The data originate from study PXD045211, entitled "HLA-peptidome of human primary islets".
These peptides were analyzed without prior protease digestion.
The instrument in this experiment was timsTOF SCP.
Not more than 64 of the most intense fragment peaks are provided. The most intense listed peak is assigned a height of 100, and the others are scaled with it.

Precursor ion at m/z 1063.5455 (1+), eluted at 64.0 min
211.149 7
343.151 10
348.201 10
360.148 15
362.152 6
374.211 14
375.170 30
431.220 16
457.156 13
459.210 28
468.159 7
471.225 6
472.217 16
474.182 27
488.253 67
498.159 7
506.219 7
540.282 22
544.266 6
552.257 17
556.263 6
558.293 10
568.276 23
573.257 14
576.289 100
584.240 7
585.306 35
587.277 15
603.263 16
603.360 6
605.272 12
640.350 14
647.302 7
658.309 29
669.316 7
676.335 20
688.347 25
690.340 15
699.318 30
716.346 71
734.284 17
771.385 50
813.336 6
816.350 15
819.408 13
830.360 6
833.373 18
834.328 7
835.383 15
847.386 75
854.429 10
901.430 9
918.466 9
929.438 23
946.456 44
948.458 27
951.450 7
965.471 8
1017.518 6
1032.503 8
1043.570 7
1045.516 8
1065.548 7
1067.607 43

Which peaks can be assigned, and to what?
y3 (348.20), y5 (576.29), y6 (690.34), b2 (211.15), b3 (374.21), b4 (488.25), b5 (585.31), b6 (716.35), b7 (847.39), b8 (946.46), b4-NH3 (471.23), b5-NH3 (568.28), b6-NH3 (699.32), b7-NH3 (830.36), b8-NH3 (929.44), a6 (688.35), a8 (918.47), parent-H2O (1045.52), internal NPM (343.15), internal PMM (360.15), internal PYN (375.17), internal PMMV (459.21), internal PYNP (472.22), internal NPMM (474.18), internal PYNPM (603.26)

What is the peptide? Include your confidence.
  LPYNPMMVV [99%]

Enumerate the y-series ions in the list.
y3, y5 and y6.

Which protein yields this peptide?
Segment polarity protein dishevelled homolog DVL-2 (DVL2, O14641), residues 675 to 683.

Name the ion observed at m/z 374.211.
m/z: 374.211 | Ion: b3 | Description: the first 3 residues (LPY), charge 1+